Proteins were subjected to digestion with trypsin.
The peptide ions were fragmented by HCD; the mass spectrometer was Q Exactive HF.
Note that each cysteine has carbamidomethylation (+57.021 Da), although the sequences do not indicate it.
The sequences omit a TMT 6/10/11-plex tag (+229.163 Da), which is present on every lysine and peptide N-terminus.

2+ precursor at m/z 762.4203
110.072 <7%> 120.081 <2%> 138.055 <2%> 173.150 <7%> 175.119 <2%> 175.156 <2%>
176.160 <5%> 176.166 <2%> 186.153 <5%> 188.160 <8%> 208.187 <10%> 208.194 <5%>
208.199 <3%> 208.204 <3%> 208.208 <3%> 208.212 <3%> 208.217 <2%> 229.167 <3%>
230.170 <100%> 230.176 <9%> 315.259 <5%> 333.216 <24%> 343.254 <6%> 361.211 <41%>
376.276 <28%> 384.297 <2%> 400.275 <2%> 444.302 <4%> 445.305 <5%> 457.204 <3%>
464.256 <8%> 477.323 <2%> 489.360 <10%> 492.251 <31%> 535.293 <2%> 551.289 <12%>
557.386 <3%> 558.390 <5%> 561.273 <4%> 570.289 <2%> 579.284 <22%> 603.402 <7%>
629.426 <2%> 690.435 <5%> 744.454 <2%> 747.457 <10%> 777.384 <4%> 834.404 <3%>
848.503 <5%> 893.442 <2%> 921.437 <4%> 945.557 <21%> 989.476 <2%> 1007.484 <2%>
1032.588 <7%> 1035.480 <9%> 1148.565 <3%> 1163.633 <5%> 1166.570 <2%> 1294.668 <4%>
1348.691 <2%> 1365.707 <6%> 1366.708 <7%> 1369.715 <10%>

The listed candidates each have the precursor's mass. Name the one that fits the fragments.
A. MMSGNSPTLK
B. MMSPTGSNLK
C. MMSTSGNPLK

B, which is MMSPTGSNLK. b and y ions matched to peaks: 10 for A, 17 for B and 10 for C.

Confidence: 99%
Peak identities:
m/z 376.276: y1
m/z 489.360: y2
m/z 603.402: y3
m/z 690.435: y4
m/z 747.457: y5
m/z 848.503: y6
m/z 945.557: y7
m/z 1032.588: y8
m/z 1163.633: y9
m/z 361.211: b1
m/z 492.251: b2
m/z 579.284: b3
m/z 777.384: b5
m/z 834.404: b6
m/z 921.437: b7
m/z 1035.480: b8
m/z 1148.565: b9
m/z 561.273: b3-H2O
m/z 333.216: a1
m/z 464.256: a2
m/z 551.289: a3
m/z 893.442: a7
m/z 1007.484: a8
m/z 457.204: PTGSN internal
m/z 570.289: PTGSNL internal
m/z 230.170: whole tag